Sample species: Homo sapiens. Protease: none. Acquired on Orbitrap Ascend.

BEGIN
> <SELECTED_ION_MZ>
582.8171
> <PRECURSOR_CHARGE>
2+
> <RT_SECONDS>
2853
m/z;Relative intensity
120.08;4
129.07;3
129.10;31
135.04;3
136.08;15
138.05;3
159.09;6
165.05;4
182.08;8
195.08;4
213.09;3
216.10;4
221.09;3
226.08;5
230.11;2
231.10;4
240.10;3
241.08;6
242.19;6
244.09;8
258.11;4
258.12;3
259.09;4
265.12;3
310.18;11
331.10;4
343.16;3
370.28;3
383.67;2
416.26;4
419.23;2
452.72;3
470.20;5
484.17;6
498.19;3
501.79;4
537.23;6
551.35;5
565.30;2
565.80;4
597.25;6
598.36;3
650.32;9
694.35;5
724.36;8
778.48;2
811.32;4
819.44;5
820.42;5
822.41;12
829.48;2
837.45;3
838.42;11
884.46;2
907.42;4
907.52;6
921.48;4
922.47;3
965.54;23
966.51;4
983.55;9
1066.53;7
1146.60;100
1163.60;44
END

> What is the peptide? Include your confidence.
QEENLKLKY
Probability correct: 99%

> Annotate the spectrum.
ion	m/z
immonium Y	136.08
y1	182.08
a2	230.11
b2-H2O	240.10
b2-NH3	241.08
b2	258.11
y2	310.18
int(KLK)	370.28
b7-H2O 2+	419.23
b4-NH3	484.17
y4	551.35
b5-NH3	597.25
b6-H2O	724.36
y6	778.48
b7-H2O	837.45
b7-NH3	838.42
y7	907.52
b8-H2O	965.54
b8-NH3	966.51
b8	983.55

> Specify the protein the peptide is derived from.
Arginine--tRNA ligase, cytoplasmic (RARS1, P54136), residues 45 to 53.

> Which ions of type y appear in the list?
y1, y2, y4, y6 and y7.